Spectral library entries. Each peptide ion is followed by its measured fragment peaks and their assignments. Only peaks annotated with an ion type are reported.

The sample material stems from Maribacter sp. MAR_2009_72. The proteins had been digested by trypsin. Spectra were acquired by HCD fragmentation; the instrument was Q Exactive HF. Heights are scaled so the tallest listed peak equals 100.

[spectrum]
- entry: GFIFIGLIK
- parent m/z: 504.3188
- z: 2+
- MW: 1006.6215
#mz|abundance|label
84.081|6|imm(K-NH3)
86.097|100|imm(L/I)
120.081|40|imm(F)
129.102|8|y1-H2O
130.086|4|y1-NH3
147.113|8|y1
171.113|2|int(IG)
177.102|46|a2
205.097|20|b2
233.165|11|int(FI-CO)
242.188|2|y2-H2O
260.197|8|y2
261.159|7|int(FI)
284.196|6|int(IGL)
318.181|13|b3
373.281|2|y3
397.279|2|int(IGLI)
430.303|12|y4
431.263|10|int(IFIG)
543.387|15|y5
690.454|31|y6
803.541|10|y7
P(correct): 99%